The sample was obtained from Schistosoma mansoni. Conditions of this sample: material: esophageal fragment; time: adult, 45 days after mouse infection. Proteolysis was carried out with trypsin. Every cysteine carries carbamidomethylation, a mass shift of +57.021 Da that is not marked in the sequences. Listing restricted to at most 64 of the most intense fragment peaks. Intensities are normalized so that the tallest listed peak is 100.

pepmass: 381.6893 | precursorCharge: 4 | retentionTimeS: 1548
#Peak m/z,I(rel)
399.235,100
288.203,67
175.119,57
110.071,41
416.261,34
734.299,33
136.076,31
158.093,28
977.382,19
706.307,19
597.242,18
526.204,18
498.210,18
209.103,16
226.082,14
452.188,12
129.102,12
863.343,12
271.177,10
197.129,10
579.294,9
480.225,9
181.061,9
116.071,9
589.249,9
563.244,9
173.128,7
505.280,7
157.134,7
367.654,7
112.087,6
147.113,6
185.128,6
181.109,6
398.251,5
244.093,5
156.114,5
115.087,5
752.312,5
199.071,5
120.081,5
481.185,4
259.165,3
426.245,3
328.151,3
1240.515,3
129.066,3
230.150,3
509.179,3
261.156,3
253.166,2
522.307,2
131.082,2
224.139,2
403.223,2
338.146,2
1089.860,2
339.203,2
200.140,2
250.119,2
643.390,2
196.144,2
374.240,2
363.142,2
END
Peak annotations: y1 +R (175.119), y2 +L (288.203), y3 +Q (416.261), y5 +NI (643.390), b2 +EN (244.093), b6 (752.312), y1-17 (158.093), y2-17 (271.177), y3-18 (398.251), y3-17 (399.235), b2-18 (226.082), b4-18 (526.204), b5-18 (597.242), b6-18 (734.299), b6-18(2+) (367.654), b7-18 (863.343), b8-18 (977.382), internal-HA-28 (181.109), internal-HA (209.103), internal-AHE (338.146), internal-AHEN (452.188), immonium H (110.071), immonium R-17 (112.087), immonium Y (136.076)
Proposed peptide: ENYHAHENIQLR (confidence 99%)
Mods: none
Chemical formula: C65H98N22O21
Monoisotopic mass: 1522.7277 Da
Precursor mass error: +0.3 ppm
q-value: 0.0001
Protein: Spectrin beta chain (A0A3Q0KNV9)
Position in protein: 490-501
Observed mass: 1522.728 Da
Order taken from the database: E1-N2, Y3-H6, N8-I9